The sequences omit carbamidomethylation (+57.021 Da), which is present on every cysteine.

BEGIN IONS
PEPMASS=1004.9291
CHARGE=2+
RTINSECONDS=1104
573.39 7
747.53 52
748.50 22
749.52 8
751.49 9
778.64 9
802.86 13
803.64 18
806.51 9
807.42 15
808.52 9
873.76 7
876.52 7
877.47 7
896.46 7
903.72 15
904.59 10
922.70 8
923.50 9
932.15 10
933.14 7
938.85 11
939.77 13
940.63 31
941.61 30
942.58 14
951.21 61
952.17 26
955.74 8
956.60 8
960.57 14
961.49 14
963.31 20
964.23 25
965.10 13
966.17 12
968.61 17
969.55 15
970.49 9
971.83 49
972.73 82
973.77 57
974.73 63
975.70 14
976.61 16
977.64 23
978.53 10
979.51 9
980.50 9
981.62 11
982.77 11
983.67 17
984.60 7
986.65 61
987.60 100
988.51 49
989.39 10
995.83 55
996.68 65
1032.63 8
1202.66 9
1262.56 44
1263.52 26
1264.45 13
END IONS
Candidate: none found
Observed mass: 2007.844 Da

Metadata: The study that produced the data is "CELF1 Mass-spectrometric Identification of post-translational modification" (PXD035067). The biological source of the sample is Homo sapiens. Sample details: strain: MCF-10A; material: cells, GFP-CELF1 immunoprecipitate gel band; genotype: overexpression of GFP-tagged wild-type CELF1; extract: trypsin digest. Enzyme: trypsin. MS/MS on Orbitrap Fusion Lumos, fragmentation by CID. MS2 resolution: low (0.5 m/z tolerance).